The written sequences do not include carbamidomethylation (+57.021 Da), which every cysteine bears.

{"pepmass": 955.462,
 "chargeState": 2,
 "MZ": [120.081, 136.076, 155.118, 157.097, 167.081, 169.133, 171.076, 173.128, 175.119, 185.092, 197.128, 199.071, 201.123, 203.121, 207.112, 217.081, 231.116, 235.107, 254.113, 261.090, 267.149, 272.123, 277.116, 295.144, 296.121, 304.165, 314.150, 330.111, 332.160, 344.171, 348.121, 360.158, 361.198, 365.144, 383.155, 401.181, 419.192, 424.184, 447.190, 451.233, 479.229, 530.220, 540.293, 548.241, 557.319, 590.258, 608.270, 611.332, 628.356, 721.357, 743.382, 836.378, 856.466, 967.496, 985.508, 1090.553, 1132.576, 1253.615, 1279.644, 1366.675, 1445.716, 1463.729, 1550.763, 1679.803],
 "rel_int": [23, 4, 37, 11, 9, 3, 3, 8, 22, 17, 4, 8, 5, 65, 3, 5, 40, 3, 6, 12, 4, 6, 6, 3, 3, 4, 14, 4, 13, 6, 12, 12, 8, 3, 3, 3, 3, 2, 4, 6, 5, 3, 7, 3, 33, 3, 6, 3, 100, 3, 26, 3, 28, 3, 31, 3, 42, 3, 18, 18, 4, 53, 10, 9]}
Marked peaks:
y1 +R: 175.119
y2 +W: 361.198
y4 +PV: 557.319
y5 +A: 628.356
y6 +D: 743.382
y7 +L: 856.466
y8 +E: 985.508
y9 +F: 1132.576
y10 +F: 1279.644
y11 +S: 1366.675
y12 +P: 1463.729
y13 +S: 1550.763
y14 +E: 1679.803
b2 +VM: 231.116
b3 +E: 360.158
b4 +S: 447.190
y2-NH3: 344.171
y4-NH3: 540.293
y5-NH3: 611.332
y8-H2O: 967.496
y12-H2O: 1445.716
a2: 203.121
a3: 332.160
a4: 419.192
internal SP-CO: 157.097
internal SP-H2O: 167.081
internal PV-CO: 169.133
internal SP: 185.092
internal PV: 197.128
internal ES-H2O: 199.071
internal SF-CO: 207.112
internal ES: 217.081
internal SF: 235.107
internal SPS-H2O: 254.113
internal ME: 261.090
internal FF-CO: 267.149
internal SPS: 272.123
internal FE: 277.116
internal FF: 295.144
internal MES-H2O: 330.111
internal MES: 348.121
internal FFE: 424.184
internal PSFF: 479.229
internal PSFFE: 608.270
internal PSFFEL: 721.357
Imm-F: 120.081
Interpretation: VMESPSFFELDAPVWR
Confidence: 99%
Modifications: none
Monoisotopic mass: 1908.9080 Da
Matched intensity: 87%
Backbone bonds with an ion: 13 of 15
Neutral mass: 1908.909 Da

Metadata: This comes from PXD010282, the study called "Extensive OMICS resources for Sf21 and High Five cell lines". Organisms in this study: Spodoptera frugiperda and Trichoplusia ni. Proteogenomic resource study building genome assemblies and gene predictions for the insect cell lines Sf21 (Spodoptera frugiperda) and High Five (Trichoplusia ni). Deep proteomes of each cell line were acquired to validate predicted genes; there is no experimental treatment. Proteins were cut into peptides with trypsin. Multiply charged fragments may be listed at their singly charged m/z, since the data were charge-deconvoluted.